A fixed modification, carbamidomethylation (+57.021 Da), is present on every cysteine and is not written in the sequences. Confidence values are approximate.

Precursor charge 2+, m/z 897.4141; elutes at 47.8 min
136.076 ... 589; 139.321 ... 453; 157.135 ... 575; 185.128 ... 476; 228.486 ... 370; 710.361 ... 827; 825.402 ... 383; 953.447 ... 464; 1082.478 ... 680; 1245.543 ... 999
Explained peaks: 710.361: y6, 825.402: y7 +D, 953.447: y8 +Q, 1082.478: y9 +E, 1245.543: y10 +Y, 185.128: b2 +AI, 157.135: a2, 136.076: immonium Y
Putative peptide: AINSYYEQDNANVHR
Conf.: fairly confident
Modified residues: none
Matched intensity: 86%
Protein: Cysteine desulfurase (sufS, A0A0H2ZPW5)
Protein positions: 41-55
Neutral mass: 1792.814 Da

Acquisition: Species listed for the study: Streptococcus pneumoniae TIGR4 and Streptococcus pneumoniae D39. Sample details: strain: D39; genotype: wild type; material: cell lysate; extract: size-exclusion fractions 4-5, >10 kDa, SDS-PAGE band. Enzyme used for proteolysis: trypsin. Acquisition was done on Q Exactive HF.